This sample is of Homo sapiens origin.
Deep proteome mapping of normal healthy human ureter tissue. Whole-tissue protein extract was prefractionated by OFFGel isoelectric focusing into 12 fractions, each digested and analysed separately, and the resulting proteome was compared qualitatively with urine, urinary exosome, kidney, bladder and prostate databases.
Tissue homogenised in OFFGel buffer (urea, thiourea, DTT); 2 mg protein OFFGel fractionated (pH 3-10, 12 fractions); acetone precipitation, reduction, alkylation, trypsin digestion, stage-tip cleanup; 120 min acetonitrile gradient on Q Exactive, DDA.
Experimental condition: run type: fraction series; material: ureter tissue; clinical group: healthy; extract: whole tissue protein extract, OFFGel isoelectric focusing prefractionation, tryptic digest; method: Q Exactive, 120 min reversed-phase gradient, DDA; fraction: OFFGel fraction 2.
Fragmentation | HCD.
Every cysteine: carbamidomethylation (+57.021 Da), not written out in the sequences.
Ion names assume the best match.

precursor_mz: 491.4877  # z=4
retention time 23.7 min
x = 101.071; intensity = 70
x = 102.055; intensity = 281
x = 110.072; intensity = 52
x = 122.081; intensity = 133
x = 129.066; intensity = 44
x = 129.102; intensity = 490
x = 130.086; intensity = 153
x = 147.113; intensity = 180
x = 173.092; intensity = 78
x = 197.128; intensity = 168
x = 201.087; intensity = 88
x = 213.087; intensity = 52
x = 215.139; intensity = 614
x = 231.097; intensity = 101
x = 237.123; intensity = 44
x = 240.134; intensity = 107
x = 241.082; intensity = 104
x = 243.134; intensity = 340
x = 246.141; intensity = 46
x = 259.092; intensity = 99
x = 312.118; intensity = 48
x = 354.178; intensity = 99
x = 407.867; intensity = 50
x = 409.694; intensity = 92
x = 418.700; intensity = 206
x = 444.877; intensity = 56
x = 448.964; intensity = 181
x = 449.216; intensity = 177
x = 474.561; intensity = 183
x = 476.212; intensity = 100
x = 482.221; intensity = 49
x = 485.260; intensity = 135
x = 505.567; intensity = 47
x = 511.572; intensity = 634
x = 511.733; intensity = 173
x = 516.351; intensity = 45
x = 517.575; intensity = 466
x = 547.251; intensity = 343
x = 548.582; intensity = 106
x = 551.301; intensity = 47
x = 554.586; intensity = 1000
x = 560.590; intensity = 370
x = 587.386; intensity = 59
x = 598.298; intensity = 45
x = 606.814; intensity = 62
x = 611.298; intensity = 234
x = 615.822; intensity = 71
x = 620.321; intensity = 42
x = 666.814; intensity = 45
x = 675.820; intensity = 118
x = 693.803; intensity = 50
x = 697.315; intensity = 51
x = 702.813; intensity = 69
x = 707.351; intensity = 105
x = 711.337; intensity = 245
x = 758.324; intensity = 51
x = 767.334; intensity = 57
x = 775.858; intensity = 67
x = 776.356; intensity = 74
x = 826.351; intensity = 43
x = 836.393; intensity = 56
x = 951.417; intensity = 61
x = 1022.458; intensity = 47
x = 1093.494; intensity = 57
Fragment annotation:
147.113 → y1
246.141 → y4++
620.321 → y5
707.351 → y6
354.178 → y6++
836.393 → y7
418.700 → y7++
951.417 → y8
476.212 → y8++
1022.458 → y9
511.733 → y9++
1093.494 → y10
547.251 → y10++
611.298 → y11++
407.867 → y11+++
675.820 → y12++
711.337 → y13++
474.561 → y13+++
775.858 → y14++
517.575 → y14+++
560.590 → y15+++
448.964 → y16++++
129.102 → y1-H2O
130.086 → y1-NH3
409.694 → y7-H2O++
666.814 → y12-H2O++
102.055 → E immonium
449.216 → y16++++ isotope
776.356 → y14++ isotope
ID: [Acetyl]-KLEEAEKAADESERGMK (fairly confident)
Modifications: acetylation on the N-terminus
Theoretical neutral mass: 1961.9364 Da
Share of listed intensity explained: 50%
Observed mass: 1961.922 Da